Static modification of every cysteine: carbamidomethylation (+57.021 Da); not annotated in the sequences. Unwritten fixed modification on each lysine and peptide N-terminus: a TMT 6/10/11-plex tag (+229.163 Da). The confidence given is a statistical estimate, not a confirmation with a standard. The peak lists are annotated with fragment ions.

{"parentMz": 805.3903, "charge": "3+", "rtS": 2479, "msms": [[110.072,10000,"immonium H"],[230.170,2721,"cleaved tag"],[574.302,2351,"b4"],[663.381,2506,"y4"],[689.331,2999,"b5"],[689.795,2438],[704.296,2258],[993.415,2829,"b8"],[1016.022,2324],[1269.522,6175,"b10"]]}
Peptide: SGAEDSCGFEHVFVGETK
Confidence: high
Modified residues: only the fixed ones | Mass error: -5.6 ppm | Backbone bonds with an ion: 5 of 17 | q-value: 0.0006 | Protein: Uridylate-specific endoribonuclease (si:dkey-222f8.3, B3DK73) | Neutral mass: 2413.149 Da | Order not fixed by the main ion series: S1-E4, S6-G8, F9-E10, H11-V14, G15-K18

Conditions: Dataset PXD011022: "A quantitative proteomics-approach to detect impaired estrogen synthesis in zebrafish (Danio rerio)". Taxonomy: Danio rerio. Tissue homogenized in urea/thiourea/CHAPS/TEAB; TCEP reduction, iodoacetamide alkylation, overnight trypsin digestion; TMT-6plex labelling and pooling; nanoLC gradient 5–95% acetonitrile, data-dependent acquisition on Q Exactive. Recorded for this sample: material: liver; time: 21 days exposure. Peptides were produced with trypsin as the protease. Which instrument? Q Exactive.